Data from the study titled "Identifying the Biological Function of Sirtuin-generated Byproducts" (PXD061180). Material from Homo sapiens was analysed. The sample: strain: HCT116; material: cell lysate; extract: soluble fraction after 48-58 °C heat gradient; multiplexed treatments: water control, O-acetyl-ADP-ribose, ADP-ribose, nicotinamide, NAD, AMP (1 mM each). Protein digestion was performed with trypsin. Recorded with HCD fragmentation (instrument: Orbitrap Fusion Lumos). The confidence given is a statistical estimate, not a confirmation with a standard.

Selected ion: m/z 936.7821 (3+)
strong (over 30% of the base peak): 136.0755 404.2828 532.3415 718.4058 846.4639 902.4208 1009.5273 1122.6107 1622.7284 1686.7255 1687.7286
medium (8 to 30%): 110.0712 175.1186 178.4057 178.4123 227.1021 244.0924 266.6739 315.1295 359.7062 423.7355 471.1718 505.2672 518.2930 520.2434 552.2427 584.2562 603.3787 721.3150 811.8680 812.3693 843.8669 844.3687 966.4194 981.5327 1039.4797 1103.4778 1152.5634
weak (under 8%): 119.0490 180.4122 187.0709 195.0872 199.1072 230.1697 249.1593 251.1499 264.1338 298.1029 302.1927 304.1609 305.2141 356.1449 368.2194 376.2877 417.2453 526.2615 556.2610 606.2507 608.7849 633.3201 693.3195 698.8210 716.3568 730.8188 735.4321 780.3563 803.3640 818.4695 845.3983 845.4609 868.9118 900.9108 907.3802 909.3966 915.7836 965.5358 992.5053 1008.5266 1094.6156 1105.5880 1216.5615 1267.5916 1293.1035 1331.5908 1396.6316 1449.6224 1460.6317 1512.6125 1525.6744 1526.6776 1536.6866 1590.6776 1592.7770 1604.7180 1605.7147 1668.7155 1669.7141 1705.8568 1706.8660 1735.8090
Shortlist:
#1 [TMTpro]-VQADQYIPEEDIHGEM[Oxidation]DTIER [99%]
Modifications: a TMTpro tag on the N-terminus and oxidation on M16; Molecular formula: C113[13C]7H187N29[15N]2O44S; Mass error: +0.0 ppm; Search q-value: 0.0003; Protein: MICAL-like protein 1 (MICALL1, Q8N3F8); Protein positions: 673-693; Species: Homo sapiens; Residues the ladder does not order: P8-E9
Identified fragments:
m/z 175.1186: y1
m/z 304.1609: y2
m/z 417.2453: y3
m/z 518.2930: y4
m/z 633.3201: y5
m/z 780.3563: y6
m/z 909.3966: y7
m/z 966.4194: y8
m/z 1103.4778: y9
m/z 552.2427: y9 2+
m/z 1216.5615: y10
m/z 608.7849: y10 2+
m/z 1331.5908: y11
m/z 1460.6317: y12
m/z 730.8188: y12 2+
m/z 1686.7255: y14
m/z 843.8669: y14 2+
m/z 404.2828: b1
m/z 532.3415: b2
m/z 603.3787: b3
m/z 718.4058: b4
m/z 846.4639: b5
m/z 1009.5273: b6
m/z 1122.6107: b7
m/z 1592.7770: b11
m/z 1705.8568: b12
m/z 716.3568: y6-CH4SO
m/z 845.3983: y7-CH4SO
m/z 902.4208: y8-CH4SO
m/z 1039.4797: y9-CH4SO
m/z 520.2434: y9-CH4SO 2+
m/z 1152.5634: y10-CH4SO
m/z 1267.5916: y11-CH4SO
m/z 1396.6316: y12-CH4SO
m/z 698.8210: y12-CH4SO 2+
m/z 1525.6744: y13-CH4SO
m/z 1622.7284: y14-CH4SO
m/z 1668.7155: y14-H2O
m/z 1669.7141: y14-NH3
m/z 811.8680: y14-CH4SO 2+
m/z 1735.8090: y15-CH4SO
m/z 992.5053: b6-NH3
m/z 1105.5880: b7-NH3
m/z 376.2877: a1
m/z 818.4695: a5
m/z 981.5327: a6
m/z 1094.6156: a7
m/z 187.0709: int AD
m/z 195.0872: int HG
m/z 199.1072: int PE-CO
m/z 227.1021: int PE
m/z 244.0924: int DQ
m/z 251.1499: int IH
m/z 315.1295: int QAD
m/z 356.1449: int PEE
m/z 471.1718: int PEED
m/z 584.2562: int PEEDI
m/z 721.3150: int PEEDIH
m/z 110.0712: H immonium
m/z 136.0755: Y immonium
m/z 305.2141: whole tag
m/z 812.3693: y14-CH4SO 2+ M+1
m/z 844.3687: y14 2+ M+1
m/z 1526.6776: y13-CH4SO M+1
m/z 1687.7286: y14 M+1
m/z 1706.8660: b12 M+1